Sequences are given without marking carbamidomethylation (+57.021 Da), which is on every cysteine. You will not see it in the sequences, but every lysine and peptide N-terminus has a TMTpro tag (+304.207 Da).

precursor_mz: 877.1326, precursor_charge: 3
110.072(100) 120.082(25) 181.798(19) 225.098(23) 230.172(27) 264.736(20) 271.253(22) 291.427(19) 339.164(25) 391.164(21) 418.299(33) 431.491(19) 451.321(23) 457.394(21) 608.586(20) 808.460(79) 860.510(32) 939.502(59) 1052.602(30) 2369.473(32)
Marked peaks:
451.321  y1
418.299  b1
808.460  b4
939.502  b5
225.098  internal HS
391.164  internal FQD
110.072  Imm-H
120.082  Imm-F
Sequences that fit:
  LFQDMLHSIDWMDEIK - strong
PTMs: only the fixed ones
Protein's organism: Mus musculus
Order taken from the database: F2-D4, L6-I15

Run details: Sample organism: Mus musculus. Recorded for this sample: material: medial prefrontal cortex. Proteins were subjected to digestion with trypsin. MS used: Orbitrap Fusion Lumos.